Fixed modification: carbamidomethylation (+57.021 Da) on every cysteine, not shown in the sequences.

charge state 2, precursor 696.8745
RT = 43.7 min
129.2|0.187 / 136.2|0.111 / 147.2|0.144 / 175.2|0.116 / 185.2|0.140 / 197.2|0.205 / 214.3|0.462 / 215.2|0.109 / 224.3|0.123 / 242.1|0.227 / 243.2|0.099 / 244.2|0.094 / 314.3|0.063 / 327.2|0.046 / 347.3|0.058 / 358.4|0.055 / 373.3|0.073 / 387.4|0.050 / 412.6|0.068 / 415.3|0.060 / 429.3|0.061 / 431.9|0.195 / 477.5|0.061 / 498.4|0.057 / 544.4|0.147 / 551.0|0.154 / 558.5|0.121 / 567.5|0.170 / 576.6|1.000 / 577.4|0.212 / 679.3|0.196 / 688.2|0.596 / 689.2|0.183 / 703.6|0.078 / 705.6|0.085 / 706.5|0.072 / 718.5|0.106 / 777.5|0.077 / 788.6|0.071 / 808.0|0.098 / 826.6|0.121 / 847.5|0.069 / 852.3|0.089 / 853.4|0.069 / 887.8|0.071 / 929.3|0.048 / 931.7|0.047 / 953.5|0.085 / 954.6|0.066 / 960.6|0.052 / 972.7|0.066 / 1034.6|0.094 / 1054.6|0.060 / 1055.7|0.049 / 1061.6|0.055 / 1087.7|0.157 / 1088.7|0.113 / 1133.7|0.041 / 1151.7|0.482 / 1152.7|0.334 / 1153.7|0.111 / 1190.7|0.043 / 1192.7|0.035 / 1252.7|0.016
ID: QLPTTM[+15.9949]SSLASLK
Reliability: confident, 98%
Modifications: oxidation on M6
Formula: C59H105N15O21S
Calculated monoisotopic mass: 1391.7330 Da
Error: +1.0 ppm
Bond coverage: 7 of 12
Precursor neutral mass: 1391.734 Da
Residues the ladder does not order: Q1-L2, S7-A10, S11-L12
Interpreted peaks:
129.2|0.187 [y1-H2O] / 136.2|0.111 [unassigned] / 147.2|0.144 [y1] / 175.2|0.116 [unassigned] / 185.2|0.140 [unassigned] / 197.2|0.205 [unassigned] / 214.3|0.462 [a2] / 215.2|0.109 [unassigned] / 224.3|0.123 [b2-H2O] / 242.1|0.227 [b2] / 243.2|0.099 [unassigned] / 244.2|0.094 [unassigned] / 314.3|0.063 [unassigned] / 327.2|0.046 [unassigned] / 347.3|0.058 [y3] / 358.4|0.055 [unassigned] / 373.3|0.073 [unassigned] / 387.4|0.050 [unassigned] / 412.6|0.068 [unassigned] / 415.3|0.060 [unassigned] / 429.3|0.061 [unassigned] / 431.9|0.195 [unassigned] / 477.5|0.061 [y9(2+)] / 498.4|0.057 [unassigned] / 544.4|0.147 [unassigned] / 551.0|0.154 [unassigned] / 558.5|0.121 [unassigned] / 567.5|0.170 [unassigned] / 576.6|1.000 [y11(2+)] / 577.4|0.212 [unassigned] / 679.3|0.196 [unassigned] / 688.2|0.596 [precursor-H2O(2+)] / 689.2|0.183 [unassigned] / 703.6|0.078 [unassigned] / 705.6|0.085 [y7] / 706.5|0.072 [unassigned] / 718.5|0.106 [unassigned] / 777.5|0.077 [unassigned] / 788.6|0.071 [unassigned] / 808.0|0.098 [unassigned] / 826.6|0.121 [unassigned] / 847.5|0.069 [unassigned] / 852.3|0.089 [y8] / 853.4|0.069 [unassigned] / 887.8|0.071 [unassigned] / 929.3|0.048 [unassigned] / 931.7|0.047 [unassigned] / 953.5|0.085 [y9] / 954.6|0.066 [y9 iso1] / 960.6|0.052 [unassigned] / 972.7|0.066 [unassigned] / 1034.6|0.094 [unassigned] / 1054.6|0.060 [y10] / 1055.7|0.049 [y10 iso1] / 1061.6|0.055 [unassigned] / 1087.7|0.157 [unassigned] / 1088.7|0.113 [unassigned] / 1133.7|0.041 [unassigned] / 1151.7|0.482 [y11] / 1152.7|0.334 [y11 iso1] / 1153.7|0.111 [unassigned] / 1190.7|0.043 [unassigned] / 1192.7|0.035 [unassigned] / 1252.7|0.016 [unassigned]

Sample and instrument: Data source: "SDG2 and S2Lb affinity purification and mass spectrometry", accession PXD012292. The sample under study is from Arabidopsis thaliana. The sample: material: seedlings; time: 10 days old. Protease: trypsin. Source instrument: Orbitrap Fusion. Expect fragment mass errors of up to 0.5 m/z.